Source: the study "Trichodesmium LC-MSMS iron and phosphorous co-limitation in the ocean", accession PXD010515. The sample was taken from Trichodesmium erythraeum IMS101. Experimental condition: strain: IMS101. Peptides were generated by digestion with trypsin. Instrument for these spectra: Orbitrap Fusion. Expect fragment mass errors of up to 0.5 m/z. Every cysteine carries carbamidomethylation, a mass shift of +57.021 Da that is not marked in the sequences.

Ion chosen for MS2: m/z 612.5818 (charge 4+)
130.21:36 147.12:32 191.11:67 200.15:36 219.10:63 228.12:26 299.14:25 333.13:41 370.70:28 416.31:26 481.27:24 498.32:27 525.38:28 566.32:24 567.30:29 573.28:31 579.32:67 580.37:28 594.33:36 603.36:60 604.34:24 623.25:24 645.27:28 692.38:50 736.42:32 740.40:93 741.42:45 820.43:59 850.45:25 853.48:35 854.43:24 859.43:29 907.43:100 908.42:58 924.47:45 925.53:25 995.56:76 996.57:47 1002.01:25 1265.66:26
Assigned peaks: 147.12 is y1; 603.36 is y5; 740.40 is y6; 370.70 is y6 2+; 853.48 is y7; 924.47 is y8; 995.56 is y9; 498.32 is y9 2+; 1265.66 is y12; 525.38 is y15 3+; 859.43 is y17 2+; 573.28 is y17 3+; 1002.01 is y20 2+; 219.10 is b2; 333.13 is b3; 692.38 is b21 3+; 191.11 is a2; 850.45 is y17-NH3 2+ or y17-H2O 2+; 604.34 is y5 iso1; 741.42 is y6 iso1; 925.53 is y8 iso1; 996.57 is y9 iso1
Leading candidate: M[Oxidation]ANLATIGSHAVNGVAALHTELLK 99%
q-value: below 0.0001 | From protein: Alpha-1,4 glucan phosphorylase (Tery_3694, Q10YB9) | Location: 442-465